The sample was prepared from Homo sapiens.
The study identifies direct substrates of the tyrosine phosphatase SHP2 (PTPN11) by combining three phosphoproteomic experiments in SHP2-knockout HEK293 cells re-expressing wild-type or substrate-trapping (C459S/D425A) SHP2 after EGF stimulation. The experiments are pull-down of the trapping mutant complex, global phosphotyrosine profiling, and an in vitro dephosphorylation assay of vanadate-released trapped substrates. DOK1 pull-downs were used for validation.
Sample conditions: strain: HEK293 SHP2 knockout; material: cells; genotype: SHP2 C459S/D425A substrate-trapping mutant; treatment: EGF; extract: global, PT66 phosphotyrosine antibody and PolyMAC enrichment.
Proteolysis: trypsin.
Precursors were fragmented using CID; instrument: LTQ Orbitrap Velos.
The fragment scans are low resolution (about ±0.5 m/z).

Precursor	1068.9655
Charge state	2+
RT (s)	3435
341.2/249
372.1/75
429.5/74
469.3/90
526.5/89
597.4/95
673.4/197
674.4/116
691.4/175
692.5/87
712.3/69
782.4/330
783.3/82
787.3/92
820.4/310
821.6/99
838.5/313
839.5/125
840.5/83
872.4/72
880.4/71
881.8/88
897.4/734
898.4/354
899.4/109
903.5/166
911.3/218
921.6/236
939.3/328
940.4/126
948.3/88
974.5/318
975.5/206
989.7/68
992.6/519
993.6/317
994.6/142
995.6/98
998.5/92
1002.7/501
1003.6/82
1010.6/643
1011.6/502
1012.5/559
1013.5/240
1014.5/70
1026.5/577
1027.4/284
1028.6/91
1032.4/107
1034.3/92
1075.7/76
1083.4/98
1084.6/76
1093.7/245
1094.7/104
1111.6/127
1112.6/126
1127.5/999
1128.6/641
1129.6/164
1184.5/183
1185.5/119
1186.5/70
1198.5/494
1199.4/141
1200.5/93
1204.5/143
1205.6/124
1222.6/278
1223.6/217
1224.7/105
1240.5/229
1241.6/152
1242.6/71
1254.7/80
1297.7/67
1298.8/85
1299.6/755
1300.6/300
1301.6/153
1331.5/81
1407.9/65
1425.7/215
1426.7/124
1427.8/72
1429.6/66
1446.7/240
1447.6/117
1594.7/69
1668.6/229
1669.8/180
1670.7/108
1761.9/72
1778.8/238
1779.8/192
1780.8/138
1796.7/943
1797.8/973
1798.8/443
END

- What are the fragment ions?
  m/z 1127.5: y9
m/z 1797.8: b15 13C
m/z 1796.7: b15
m/z 1299.6: y11
m/z 897.4: y7
m/z 1010.6: b9
m/z 1128.6: y9 13C
m/z 1026.5: y8
m/z 992.6: b9-H2O
m/z 1011.6: b9 13C
m/z 1198.5: y10
m/z 898.4: y7 13C
m/z 939.3: b8
m/z 993.6: b9-H2O 13C
m/z 838.5: b7
m/z 820.4: b7-H2O
m/z 1300.6: y11 13C
m/z 1027.4: y8 13C
m/z 1222.6: b11-H2O
m/z 341.2: y3
m/z 1446.7: y12
m/z 1778.8: b15-H2O
m/z 1240.5: b11
m/z 1668.6: b14
m/z 1223.6: b11-H2O 13C
m/z 1425.7: b13
m/z 673.4: b6-H2O
m/z 1669.8: b14 13C
m/z 691.4: b6
m/z 1241.6: b11 13C
m/z 1199.4: y10 13C
m/z 1111.6: b10
m/z 940.4: b8 13C
m/z 839.5: b7 13C
m/z 1426.7: b13 13C
m/z 1447.6: y12 13C
m/z 821.6: b7-H2O 13C
m/z 469.3: y4
m/z 692.5: b6 13C
m/z 880.4: y7-NH3
m/z 712.3: y5
m/z 1297.7: b12
m/z 1429.6: y12-NH3
m/z 1407.9: b13-H2O

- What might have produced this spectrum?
  SVLEDFFTATEGQY[Phospho]QPQP (confident, 99%)

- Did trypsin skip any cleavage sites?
  None present.

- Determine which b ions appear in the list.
  b6, b7, b8, b9, b10, b11, b12, b13, b14 and b15.